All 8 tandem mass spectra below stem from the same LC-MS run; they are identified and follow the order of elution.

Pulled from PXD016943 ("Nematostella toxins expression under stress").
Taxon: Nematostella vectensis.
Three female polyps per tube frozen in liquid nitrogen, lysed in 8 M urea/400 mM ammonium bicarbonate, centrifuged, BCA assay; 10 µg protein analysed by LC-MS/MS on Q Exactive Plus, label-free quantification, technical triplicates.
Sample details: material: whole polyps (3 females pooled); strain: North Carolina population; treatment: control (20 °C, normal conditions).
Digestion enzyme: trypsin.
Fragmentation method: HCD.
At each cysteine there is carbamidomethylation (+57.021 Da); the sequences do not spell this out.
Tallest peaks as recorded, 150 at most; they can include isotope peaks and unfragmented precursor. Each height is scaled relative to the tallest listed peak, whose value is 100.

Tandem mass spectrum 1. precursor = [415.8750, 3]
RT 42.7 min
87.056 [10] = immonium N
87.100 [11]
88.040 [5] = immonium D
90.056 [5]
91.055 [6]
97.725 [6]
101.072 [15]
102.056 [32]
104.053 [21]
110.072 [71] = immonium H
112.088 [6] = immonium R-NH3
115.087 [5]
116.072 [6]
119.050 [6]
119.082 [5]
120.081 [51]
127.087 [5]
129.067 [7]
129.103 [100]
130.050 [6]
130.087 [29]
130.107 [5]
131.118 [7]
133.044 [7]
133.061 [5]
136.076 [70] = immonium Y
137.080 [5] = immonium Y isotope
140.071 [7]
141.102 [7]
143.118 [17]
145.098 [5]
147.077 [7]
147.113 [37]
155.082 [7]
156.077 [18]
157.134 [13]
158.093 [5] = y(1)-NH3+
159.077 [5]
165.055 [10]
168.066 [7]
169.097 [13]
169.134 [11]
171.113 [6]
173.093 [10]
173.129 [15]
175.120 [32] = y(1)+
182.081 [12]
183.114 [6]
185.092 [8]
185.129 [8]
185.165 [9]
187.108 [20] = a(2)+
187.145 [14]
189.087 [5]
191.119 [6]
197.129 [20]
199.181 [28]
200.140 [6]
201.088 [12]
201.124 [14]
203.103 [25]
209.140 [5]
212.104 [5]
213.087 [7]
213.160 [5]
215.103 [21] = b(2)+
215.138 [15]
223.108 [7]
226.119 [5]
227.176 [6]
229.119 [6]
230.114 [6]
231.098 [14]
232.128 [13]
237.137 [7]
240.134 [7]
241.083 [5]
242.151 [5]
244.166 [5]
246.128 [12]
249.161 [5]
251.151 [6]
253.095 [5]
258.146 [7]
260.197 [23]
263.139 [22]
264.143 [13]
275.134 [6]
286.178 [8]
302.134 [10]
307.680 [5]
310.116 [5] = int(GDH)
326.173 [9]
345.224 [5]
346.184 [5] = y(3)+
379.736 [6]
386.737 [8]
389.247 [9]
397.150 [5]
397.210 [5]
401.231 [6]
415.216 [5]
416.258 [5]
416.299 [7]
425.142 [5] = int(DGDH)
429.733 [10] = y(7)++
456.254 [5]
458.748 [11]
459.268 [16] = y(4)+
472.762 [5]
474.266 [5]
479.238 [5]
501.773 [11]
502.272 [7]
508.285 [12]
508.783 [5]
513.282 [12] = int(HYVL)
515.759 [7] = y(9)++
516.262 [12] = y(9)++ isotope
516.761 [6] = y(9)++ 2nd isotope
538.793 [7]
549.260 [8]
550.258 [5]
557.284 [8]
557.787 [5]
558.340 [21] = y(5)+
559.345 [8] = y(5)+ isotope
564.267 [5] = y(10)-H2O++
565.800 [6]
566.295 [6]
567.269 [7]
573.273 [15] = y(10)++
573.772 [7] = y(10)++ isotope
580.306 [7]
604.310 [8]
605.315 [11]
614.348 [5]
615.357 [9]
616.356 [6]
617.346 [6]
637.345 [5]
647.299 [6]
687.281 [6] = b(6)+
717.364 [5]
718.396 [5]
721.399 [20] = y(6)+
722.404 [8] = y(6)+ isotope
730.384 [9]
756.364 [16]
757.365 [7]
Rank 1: VDGDHYVLNGR isolated at M+1 [probable, 95%]
Matched intensity: 25%; Bonds covered: 8 of 10; Measured neutral mass: 1244.603 Da (M+1 peak); Order not fixed by the main ion series: G3-D4, N9-G10

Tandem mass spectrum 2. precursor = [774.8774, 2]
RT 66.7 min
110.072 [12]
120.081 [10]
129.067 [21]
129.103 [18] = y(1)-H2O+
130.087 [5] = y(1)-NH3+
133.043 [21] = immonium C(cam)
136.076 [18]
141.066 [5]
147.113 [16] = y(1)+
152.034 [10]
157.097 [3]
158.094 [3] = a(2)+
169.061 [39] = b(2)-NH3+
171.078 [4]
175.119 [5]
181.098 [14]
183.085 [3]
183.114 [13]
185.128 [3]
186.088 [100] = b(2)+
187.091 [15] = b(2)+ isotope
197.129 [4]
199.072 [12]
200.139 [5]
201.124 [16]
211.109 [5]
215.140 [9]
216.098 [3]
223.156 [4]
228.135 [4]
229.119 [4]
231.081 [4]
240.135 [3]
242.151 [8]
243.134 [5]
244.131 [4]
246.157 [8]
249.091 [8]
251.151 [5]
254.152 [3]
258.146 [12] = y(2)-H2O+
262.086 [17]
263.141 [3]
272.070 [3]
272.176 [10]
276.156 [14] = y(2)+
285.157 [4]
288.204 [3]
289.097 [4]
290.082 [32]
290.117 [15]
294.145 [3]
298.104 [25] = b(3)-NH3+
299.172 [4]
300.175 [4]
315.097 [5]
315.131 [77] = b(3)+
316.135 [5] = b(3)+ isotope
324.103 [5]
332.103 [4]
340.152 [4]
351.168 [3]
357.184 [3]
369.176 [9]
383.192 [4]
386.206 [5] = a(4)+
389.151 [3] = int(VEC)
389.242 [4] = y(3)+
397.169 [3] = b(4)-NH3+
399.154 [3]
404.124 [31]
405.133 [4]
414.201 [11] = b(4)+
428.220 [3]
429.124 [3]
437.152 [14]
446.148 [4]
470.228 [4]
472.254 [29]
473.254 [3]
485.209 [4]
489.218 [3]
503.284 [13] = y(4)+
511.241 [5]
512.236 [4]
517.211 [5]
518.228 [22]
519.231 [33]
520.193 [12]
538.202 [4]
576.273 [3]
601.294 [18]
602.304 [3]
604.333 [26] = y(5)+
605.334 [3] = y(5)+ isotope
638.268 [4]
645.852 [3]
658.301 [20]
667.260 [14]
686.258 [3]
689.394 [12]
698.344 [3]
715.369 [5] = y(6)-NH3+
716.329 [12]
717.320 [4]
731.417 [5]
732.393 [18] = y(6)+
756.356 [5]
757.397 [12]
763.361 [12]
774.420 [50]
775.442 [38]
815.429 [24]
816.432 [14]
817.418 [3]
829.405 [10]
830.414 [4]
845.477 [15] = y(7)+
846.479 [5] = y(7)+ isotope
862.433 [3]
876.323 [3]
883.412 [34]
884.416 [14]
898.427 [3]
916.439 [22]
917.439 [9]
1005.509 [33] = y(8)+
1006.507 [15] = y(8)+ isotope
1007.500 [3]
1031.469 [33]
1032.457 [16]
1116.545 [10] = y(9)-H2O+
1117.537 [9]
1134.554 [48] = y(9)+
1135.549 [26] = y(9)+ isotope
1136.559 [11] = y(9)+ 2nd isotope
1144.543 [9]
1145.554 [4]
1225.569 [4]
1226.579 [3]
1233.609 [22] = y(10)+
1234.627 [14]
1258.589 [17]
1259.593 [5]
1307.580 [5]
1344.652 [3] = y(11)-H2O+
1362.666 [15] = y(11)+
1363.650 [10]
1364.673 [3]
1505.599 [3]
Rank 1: GQEVECLQTNLEK isolated at M+1 [confident, 99%]
Matched intensity: 38%; Bonds covered: 11 of 12; Measured neutral mass: 1547.740 Da (M+1 peak); Order not fixed by the main ion series: G1-Q2

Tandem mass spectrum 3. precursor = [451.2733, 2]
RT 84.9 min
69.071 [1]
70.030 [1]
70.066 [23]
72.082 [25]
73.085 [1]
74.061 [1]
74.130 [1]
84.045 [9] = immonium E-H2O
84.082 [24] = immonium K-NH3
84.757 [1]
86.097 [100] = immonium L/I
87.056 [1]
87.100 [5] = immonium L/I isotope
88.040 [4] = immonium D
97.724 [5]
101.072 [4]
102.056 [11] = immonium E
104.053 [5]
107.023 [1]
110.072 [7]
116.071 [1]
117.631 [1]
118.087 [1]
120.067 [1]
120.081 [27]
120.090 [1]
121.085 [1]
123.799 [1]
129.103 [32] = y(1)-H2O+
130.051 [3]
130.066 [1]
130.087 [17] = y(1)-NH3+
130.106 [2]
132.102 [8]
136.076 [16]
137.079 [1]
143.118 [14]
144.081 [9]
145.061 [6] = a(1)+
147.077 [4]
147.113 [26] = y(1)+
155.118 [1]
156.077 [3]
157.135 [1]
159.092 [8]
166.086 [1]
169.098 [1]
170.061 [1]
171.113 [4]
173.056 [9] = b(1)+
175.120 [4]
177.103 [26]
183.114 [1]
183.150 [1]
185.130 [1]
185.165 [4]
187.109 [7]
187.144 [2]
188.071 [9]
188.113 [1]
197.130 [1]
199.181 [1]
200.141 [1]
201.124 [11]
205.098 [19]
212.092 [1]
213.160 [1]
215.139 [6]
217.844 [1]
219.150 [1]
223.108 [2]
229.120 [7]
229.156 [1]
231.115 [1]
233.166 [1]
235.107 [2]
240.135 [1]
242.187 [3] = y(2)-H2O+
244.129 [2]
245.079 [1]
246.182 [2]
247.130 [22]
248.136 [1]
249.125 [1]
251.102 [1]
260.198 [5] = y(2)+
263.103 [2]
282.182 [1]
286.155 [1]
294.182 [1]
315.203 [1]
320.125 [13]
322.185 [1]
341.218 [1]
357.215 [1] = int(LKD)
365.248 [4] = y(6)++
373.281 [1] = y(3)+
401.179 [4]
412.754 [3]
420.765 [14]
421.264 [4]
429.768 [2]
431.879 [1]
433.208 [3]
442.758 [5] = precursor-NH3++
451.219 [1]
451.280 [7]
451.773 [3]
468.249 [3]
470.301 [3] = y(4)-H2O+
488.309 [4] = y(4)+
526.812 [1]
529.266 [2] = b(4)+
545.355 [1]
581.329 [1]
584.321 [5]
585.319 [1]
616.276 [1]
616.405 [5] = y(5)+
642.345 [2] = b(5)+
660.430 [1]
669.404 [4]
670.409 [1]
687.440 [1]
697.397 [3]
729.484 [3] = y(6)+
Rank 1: [Carbamyl]-ELKDLIK [probable, 90%]
Matched intensity: 40%; Bonds covered: 6 of 6; Measured neutral mass: 900.532 Da; Order not fixed by the main ion series: none

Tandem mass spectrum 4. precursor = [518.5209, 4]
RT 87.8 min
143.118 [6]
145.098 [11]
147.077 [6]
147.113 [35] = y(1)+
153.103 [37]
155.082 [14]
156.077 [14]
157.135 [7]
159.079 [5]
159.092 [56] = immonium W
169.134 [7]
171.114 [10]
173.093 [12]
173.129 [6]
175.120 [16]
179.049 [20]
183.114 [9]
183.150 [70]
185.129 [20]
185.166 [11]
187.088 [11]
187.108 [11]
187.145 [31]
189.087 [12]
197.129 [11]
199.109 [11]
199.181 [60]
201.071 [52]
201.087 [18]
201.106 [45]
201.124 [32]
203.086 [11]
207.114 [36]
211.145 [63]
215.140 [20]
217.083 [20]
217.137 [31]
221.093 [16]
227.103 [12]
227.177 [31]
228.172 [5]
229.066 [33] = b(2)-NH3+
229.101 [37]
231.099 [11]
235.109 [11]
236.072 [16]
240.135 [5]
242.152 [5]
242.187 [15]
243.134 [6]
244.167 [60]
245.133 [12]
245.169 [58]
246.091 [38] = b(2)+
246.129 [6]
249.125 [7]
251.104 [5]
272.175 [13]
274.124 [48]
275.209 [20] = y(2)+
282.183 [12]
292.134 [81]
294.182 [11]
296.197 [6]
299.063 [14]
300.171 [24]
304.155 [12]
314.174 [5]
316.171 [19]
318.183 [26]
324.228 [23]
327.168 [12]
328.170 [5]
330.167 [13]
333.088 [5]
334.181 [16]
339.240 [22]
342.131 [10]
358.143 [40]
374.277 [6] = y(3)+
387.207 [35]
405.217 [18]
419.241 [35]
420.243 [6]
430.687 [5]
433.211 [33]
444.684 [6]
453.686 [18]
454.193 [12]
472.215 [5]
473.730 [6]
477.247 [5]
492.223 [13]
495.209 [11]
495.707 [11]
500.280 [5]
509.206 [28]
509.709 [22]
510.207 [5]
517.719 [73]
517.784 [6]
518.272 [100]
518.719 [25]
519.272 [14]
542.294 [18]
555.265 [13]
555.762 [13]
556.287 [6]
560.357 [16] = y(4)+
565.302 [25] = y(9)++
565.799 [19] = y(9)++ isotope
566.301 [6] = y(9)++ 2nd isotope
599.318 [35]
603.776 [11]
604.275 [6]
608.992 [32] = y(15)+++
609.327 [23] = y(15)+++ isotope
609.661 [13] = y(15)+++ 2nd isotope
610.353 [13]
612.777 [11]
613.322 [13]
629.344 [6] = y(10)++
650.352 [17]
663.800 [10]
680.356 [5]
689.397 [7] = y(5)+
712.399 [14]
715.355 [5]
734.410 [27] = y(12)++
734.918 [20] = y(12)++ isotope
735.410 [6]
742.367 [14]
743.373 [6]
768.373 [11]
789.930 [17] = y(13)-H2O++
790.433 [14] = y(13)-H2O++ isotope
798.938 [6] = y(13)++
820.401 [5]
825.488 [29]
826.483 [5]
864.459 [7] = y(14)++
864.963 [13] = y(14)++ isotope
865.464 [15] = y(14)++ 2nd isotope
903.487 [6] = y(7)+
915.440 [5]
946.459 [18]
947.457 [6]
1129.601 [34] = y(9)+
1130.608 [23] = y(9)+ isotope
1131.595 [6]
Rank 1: MNPMEPLKPEDVEWVKK isolated at M+1 [confident, 99%]
Matched intensity: 18%; Bonds covered: 12 of 16; Measured neutral mass: 2070.054 Da (M+1 peak); Order not fixed by the main ion series: M1-N2, P6-L7, P9-E10, D11-V12

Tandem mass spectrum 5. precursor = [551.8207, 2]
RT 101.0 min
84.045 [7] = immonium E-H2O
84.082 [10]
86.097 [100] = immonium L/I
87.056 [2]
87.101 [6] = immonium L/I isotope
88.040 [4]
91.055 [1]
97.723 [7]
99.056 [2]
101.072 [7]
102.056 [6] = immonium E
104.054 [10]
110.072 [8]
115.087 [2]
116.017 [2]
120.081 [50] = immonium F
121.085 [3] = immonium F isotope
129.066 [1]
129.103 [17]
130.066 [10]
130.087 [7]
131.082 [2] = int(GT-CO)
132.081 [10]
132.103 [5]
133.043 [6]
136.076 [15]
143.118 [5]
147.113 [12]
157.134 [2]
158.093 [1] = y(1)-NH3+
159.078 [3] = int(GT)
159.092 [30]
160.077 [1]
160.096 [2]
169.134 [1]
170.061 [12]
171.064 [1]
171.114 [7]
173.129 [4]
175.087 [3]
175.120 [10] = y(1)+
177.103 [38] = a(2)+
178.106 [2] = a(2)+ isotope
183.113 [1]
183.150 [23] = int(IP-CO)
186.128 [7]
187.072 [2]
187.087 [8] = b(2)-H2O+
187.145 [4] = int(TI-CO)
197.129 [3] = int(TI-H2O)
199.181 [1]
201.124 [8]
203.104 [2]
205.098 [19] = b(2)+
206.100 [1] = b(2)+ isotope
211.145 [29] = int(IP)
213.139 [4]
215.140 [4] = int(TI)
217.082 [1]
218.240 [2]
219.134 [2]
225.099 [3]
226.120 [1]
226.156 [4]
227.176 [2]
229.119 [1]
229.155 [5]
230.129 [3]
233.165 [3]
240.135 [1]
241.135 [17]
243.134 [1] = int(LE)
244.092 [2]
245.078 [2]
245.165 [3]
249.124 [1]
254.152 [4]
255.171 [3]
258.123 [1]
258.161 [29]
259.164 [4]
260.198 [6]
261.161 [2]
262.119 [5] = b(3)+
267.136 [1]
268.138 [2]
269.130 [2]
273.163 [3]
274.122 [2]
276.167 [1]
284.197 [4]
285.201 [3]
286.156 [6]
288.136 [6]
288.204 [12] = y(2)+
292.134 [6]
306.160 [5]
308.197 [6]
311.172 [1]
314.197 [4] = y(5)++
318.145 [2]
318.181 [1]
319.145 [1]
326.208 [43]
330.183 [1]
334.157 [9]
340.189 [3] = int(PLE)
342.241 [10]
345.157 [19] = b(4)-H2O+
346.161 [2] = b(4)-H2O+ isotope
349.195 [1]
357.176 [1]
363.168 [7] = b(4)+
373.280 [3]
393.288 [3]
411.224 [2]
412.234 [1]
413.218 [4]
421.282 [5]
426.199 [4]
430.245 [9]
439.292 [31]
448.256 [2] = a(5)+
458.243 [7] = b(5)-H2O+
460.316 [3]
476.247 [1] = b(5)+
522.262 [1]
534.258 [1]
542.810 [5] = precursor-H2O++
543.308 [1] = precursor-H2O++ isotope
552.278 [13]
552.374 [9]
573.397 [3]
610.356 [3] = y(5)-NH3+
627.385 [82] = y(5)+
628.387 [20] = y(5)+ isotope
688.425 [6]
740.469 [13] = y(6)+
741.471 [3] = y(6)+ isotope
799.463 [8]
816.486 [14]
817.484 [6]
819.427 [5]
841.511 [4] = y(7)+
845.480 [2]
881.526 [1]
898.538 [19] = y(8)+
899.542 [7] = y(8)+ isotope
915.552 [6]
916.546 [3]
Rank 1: GFGTIPLEIR [confident, 99%]
Matched intensity: 48%; Bonds covered: 6 of 9; Measured neutral mass: 1101.627 Da; Order not fixed by the main ion series: G1-F2, P6-E8

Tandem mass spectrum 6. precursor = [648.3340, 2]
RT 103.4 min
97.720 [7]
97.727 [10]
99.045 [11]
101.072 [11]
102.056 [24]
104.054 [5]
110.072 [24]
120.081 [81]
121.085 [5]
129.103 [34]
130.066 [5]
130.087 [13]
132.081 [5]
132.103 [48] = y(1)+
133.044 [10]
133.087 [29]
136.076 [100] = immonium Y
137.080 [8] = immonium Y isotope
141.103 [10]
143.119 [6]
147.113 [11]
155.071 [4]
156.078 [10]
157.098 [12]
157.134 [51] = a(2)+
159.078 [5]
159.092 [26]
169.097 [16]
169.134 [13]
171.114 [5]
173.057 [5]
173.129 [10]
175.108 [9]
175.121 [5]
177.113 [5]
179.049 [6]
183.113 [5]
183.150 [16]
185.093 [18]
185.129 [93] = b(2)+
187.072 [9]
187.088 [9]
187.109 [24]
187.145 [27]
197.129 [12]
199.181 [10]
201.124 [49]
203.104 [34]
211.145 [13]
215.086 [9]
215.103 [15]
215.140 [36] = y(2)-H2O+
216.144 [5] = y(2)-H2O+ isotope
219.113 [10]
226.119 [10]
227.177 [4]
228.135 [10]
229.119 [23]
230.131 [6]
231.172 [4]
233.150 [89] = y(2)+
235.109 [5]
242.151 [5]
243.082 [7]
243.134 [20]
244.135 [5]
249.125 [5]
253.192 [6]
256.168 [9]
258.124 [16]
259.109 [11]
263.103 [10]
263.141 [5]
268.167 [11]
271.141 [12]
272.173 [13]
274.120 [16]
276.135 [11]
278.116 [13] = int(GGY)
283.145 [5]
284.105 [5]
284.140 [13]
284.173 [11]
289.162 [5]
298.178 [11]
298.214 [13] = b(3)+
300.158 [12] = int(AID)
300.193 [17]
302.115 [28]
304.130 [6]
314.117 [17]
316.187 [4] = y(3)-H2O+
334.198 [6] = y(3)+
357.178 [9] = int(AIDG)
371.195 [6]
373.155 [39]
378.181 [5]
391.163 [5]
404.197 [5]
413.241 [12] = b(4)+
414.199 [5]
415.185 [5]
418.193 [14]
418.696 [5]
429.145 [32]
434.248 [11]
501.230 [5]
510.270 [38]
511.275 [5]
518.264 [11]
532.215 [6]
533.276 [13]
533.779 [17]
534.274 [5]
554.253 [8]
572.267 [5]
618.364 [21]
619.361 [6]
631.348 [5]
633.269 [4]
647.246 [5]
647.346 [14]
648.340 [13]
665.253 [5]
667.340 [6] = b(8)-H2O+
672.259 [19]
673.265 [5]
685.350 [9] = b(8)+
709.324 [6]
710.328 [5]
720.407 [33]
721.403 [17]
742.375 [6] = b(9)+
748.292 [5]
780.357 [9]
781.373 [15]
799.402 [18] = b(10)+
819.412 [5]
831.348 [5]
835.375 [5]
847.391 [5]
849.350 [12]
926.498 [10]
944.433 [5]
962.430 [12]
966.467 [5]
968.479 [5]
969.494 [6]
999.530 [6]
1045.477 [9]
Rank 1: LAIDGGSAGGYTTL [confident, 99%]
Matched intensity: 26%; Bonds covered: 9 of 13; Measured neutral mass: 1294.653 Da; Order not fixed by the main ion series: L1-A2, G5-A8

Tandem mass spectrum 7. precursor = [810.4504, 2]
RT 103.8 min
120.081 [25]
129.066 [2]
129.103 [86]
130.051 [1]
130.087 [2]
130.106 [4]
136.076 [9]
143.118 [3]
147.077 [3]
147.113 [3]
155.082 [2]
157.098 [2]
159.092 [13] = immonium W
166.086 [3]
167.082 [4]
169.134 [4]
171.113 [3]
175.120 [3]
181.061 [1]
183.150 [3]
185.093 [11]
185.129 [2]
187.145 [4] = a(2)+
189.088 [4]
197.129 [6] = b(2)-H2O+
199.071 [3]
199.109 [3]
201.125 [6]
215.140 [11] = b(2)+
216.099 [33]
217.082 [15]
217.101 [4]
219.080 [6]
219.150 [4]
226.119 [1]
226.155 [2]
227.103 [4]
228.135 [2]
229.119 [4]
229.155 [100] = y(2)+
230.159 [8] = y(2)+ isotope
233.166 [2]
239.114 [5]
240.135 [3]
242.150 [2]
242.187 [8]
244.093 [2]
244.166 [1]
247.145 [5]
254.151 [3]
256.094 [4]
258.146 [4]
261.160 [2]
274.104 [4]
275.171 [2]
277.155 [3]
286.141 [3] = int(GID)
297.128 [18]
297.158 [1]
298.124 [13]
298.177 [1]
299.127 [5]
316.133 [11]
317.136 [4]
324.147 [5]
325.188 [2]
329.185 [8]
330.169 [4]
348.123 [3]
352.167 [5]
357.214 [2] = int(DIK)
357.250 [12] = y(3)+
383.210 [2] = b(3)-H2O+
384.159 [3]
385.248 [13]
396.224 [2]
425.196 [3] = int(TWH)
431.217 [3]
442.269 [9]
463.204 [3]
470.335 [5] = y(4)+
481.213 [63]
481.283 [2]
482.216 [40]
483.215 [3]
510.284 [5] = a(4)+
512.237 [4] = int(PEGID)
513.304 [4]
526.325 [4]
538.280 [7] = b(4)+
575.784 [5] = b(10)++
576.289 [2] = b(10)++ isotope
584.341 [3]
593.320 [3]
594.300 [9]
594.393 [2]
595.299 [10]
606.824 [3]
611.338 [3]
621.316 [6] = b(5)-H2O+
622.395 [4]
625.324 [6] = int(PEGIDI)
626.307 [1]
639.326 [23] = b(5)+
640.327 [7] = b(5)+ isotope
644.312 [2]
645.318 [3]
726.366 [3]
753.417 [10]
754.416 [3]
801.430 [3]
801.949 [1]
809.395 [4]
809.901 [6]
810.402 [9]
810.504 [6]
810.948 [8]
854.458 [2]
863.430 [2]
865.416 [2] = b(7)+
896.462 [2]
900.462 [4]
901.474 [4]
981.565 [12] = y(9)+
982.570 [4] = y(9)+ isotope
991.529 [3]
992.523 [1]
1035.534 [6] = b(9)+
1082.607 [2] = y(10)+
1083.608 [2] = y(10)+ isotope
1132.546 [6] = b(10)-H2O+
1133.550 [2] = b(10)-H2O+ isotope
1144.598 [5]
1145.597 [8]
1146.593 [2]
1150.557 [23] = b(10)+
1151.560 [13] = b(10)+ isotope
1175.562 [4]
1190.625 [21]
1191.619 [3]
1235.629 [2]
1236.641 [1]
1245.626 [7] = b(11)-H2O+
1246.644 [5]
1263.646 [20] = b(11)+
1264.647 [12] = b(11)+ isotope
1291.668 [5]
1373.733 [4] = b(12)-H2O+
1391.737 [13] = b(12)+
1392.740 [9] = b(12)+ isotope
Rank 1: LTWHTPEGIDIKPL [confident, 99%]
Matched intensity: 34%; Bonds covered: 8 of 13; Measured neutral mass: 1618.886 Da; Order not fixed by the main ion series: L1-T2, W3-H4, P6-E7, G8-I9, P13-L14

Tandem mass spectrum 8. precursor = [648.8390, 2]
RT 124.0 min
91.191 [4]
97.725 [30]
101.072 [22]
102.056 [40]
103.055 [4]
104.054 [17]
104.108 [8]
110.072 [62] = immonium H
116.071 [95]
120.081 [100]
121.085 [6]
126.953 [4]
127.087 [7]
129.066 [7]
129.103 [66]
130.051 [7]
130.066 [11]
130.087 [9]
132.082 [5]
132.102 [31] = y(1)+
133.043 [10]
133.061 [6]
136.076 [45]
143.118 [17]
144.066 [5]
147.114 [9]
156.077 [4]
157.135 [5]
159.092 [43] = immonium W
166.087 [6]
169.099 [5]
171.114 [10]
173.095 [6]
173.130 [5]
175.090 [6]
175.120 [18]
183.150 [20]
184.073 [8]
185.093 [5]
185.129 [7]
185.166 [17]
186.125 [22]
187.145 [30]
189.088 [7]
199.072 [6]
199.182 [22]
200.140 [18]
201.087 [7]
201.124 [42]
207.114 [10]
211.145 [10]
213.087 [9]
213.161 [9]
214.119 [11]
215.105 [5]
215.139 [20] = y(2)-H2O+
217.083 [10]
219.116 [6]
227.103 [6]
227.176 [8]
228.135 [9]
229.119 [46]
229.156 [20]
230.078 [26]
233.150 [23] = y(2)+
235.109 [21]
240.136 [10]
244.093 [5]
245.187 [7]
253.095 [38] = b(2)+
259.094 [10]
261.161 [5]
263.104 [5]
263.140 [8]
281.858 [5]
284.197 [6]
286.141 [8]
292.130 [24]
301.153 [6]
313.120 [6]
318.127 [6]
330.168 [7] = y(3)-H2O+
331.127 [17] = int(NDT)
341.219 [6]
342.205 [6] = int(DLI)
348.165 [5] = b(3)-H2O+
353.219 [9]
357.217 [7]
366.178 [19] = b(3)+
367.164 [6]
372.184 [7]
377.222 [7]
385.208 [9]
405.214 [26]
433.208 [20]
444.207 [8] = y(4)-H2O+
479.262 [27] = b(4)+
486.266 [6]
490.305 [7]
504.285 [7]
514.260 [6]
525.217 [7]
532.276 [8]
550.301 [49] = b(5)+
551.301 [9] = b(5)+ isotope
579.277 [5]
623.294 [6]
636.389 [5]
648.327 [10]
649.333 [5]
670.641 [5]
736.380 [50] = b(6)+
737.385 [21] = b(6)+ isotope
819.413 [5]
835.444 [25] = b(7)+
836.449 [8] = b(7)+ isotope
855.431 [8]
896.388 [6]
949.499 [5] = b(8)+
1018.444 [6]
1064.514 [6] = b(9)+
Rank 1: HDLIAWVNDTL [confident, 99%]
Matched intensity: 27%; Bonds covered: 9 of 10; Measured neutral mass: 1295.663 Da; Order not fixed by the main ion series: H1-D2